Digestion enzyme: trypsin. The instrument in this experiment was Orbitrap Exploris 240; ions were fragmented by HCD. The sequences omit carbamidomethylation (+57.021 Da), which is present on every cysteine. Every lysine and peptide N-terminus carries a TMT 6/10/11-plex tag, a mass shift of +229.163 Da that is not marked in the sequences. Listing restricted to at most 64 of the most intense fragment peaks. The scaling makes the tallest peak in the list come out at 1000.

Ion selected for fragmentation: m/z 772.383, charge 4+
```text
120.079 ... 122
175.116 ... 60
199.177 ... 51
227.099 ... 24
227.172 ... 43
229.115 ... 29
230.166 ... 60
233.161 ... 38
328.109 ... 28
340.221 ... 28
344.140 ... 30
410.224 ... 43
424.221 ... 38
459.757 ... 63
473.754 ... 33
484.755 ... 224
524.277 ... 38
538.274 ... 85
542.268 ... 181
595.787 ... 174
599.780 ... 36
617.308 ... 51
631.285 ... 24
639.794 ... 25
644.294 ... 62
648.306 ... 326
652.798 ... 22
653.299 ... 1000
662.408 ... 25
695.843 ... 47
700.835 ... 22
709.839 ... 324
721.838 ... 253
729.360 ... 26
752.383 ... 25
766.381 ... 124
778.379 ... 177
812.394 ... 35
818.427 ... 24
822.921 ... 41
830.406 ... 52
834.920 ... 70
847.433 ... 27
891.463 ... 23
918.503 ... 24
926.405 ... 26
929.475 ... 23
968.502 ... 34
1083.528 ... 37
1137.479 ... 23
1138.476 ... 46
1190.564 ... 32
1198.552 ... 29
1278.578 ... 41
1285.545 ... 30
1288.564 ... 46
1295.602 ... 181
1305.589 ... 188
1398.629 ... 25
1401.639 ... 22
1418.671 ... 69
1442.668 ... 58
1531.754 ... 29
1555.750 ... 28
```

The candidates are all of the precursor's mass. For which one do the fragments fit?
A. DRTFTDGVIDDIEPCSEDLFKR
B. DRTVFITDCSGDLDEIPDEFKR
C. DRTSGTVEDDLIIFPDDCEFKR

DRTSGTVEDDLIIFPDDCEFKR, listed as C. b and y ions with a match: 2 for A, 2 for B and 29 for C.

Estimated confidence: 99%
Peak annotations: b10(2+) = 653.299, y8(2+) = 648.306, b11(2+) = 709.839, y9(2+) = 721.838, y5(2+) = 484.755, b10 = 1305.589, y6(2+) = 542.268, y8 = 1295.602, y10(2+) = 778.379, b9(2+) = 595.787, b12(2+) = 766.381, immonium F = 120.079, b8(2+) = 538.274, y11(2+) = 834.920, b11 = 1418.671, b10-18(2+) = 644.294, whole tag = 230.166, y1 = 175.116, y9 = 1442.668, b6-17 = 830.406, int. LI-28 = 199.177, b10-17 = 1288.564, int. LI = 227.172, y8-17 = 1278.578, b13(2+) = 822.921, b6(2+) = 424.221, y6 = 1083.528, y7(2+) = 599.780, y5 = 968.502, b7(2+) = 473.754, b9 = 1190.564, int. VED = 344.140, int. VE = 229.115, y7 = 1198.552, b12 = 1531.754, y10 = 1555.750, y3(2+) = 340.221, int. PDD = 328.109, b6 = 847.433, b5-17 = 729.360, y8-17(2+) = 639.794, y3-17 = 662.408, y12(2+) = 891.463, b7-17 = 929.475, b11-17 = 1401.639, b11-18(2+) = 700.835